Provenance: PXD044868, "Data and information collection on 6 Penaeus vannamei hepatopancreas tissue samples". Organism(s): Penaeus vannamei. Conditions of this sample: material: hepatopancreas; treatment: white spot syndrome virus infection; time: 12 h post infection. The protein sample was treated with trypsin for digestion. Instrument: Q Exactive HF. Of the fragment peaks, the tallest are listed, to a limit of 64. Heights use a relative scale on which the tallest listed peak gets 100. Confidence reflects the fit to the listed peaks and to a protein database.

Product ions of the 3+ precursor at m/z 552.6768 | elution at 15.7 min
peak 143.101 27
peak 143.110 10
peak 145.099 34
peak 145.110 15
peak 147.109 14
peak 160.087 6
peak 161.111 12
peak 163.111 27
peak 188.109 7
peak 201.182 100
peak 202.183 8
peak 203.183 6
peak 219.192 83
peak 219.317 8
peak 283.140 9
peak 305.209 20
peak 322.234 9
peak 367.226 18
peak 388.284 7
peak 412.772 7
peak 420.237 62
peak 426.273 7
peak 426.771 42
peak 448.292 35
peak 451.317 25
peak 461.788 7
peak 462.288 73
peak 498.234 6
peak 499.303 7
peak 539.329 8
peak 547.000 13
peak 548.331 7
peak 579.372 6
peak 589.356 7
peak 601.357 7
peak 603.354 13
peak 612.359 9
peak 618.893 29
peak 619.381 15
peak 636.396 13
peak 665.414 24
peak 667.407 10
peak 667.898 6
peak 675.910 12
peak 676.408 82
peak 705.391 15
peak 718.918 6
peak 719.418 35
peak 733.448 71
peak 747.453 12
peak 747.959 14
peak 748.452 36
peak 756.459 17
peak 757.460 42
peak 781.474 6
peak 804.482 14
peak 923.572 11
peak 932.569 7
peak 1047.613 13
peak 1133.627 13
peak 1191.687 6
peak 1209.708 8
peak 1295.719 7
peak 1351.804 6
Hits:
1) [+304.2054]-DK[+304.2054]APGQK[+304.2054]: 99%
Modifications: an iTRAQ 8-plex tag on the N-terminus, an iTRAQ 8-plex tag on K2 and an iTRAQ 8-plex tag on K7 | Formula: C52[13C]21H126N19[15N]3O20 | Theoretical neutral mass: 1655.0134 Da | Precursor mass error: -2.9 ppm | Share of listed intensity explained: 33% | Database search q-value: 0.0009 | Protein: Talin-1 (C7M84_017128, A0A423SL60) | Species: Penaeus vannamei | Neutral mass: 1655.009 Da | Residues the ladder does not order: none
Fragment matches:
y1 +K[+304.2054]	451.317
y2 +Q	579.372
y3 +G	636.396
y4 +P	733.448
y4^2	367.226
y5 +A	804.482
y6^2 +K[+304.2054]	618.893
b1 +[+304.2054]-D	420.237
b2^2 +K[+304.2054]	426.771
b3 +A	923.572
b3^2	462.288
b5^2 +PG	539.329
b6^2 +Q	603.354
prec-NH3^3	547.000
internal PGQ	283.140
cleaved tag	305.209